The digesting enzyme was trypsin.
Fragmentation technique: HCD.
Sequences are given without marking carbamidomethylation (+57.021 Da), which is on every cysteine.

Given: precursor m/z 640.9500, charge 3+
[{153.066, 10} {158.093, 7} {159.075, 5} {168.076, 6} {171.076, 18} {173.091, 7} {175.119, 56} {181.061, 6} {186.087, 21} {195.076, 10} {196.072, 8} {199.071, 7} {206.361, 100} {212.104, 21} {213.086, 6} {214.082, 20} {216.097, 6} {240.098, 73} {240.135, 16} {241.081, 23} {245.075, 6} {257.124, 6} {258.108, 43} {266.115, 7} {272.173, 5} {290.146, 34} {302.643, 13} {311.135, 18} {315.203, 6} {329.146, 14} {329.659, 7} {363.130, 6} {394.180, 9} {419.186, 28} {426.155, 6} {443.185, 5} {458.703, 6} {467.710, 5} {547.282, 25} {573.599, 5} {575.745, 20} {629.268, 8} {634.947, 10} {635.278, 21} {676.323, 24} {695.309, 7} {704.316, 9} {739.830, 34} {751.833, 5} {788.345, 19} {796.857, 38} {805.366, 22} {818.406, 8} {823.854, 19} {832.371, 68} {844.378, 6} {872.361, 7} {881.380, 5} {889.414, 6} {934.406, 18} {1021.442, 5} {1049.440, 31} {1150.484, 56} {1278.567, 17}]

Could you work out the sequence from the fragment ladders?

Precursor m/z 640.9500 at 3+ works out to 1919.828 Da neutral mass.

y ions in order from the C-terminus, measured from water plus a proton (19.018):
y1 175.119: +156.101 = R
y2 290.146: +115.027 = D
y3 419.186: +129.040 = E
y4 547.282: +128.096 = K
y5 676.323: +129.041 = E
y6 805.366: +129.043 = E
y7 934.406: +129.040 = E
y8 1049.440: +115.034 = D
y9 1150.484: +101.044 = T
y10 1278.567: +128.083 = K
Last y -> MH+ (whole peptide): 642.27 = a gap of unknown composition

b ladder, read from the N-terminal end, beginning with a proton (1.007):
b2 258.108: +257.101 = a gap that could be A + W, or C(+57.02) + P, or E + Q
b3 329.146: +71.038 = A
b4 443.185: +114.039 = N

b 443.185 plus y 1278.567 differs from the neutral mass plus two protons by 200.09 = a gap that could be A + E

Reading, N- to C-terminus: (257.101 Da)AN(200.09 Da)KTDEEEKEDR (unresolved stretches are given as masses).

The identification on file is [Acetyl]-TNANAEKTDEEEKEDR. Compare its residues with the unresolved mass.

257.101 = [Acetyl]-TN (calculated 257.101)
200.09 = AE (calculated 200.080)
The whole peptide comes to 1919.834 Da, against 1919.828 measured.

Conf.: 99%
Fragment matches:
y1-NH3+: 158.093
y1+: 175.119
internal NA: 186.087
b2-H2O+: 240.098
b2-NH3+: 241.081
internal DE: 245.075
internal ANA: 257.124
b2+: 258.108
y2+: 290.146
b3-H2O+: 311.135
b3+: 329.146
y5-H2O++: 329.659
y6-H2O++: 394.180
y3+: 419.186
b4-NH3+: 426.155
b4+: 443.185
y7-H2O++: 458.703
y7++: 467.710
y4+: 547.282
y9++: 575.745
prec-H2O+++: 634.947
prec-NH3+++: 635.278
y5+: 676.323
y11-H2O++: 695.309
y11++: 704.316
y12++: 739.830
b13++: 751.833
y6-NH3+: 788.345
y13++: 796.857
y6+: 805.366
y14-NH3++: 823.854
y14++: 832.371
y7+: 934.406
y8+: 1049.440
y9+: 1150.484
y10+: 1278.567